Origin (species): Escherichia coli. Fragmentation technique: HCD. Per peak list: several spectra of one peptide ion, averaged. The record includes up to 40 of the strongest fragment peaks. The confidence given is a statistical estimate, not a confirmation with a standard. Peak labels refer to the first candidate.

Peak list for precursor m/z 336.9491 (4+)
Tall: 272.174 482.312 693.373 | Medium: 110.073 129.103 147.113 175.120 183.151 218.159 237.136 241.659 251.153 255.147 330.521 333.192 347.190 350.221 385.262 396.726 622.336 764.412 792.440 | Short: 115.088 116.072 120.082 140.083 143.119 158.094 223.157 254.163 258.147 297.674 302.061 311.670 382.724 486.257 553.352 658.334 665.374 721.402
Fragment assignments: 110.073 immonium H, 158.094 y1-NH3, 175.120 y1, 241.659 y4++, 254.163 y2-H2O, 255.147 y2-NH3, 272.174 y2, 311.670 b6++, 347.190 b7++, 385.262 y3, 396.726 b8++, 482.312 y4, 553.352 y5, 622.336 b6, 665.374 a7, 693.373 b7, 792.440 b8
Matches:
1. KHGDLAAVAPLPR	0.99
Modifications: none
Chemical formula: C60H101N19O16
Bonds covered: 7 of 12
Source protein: Anaerobic dimethyl sulfoxide reductase chain B (dmsB, P18776)
Location: 161-173
Organism: Escherichia coli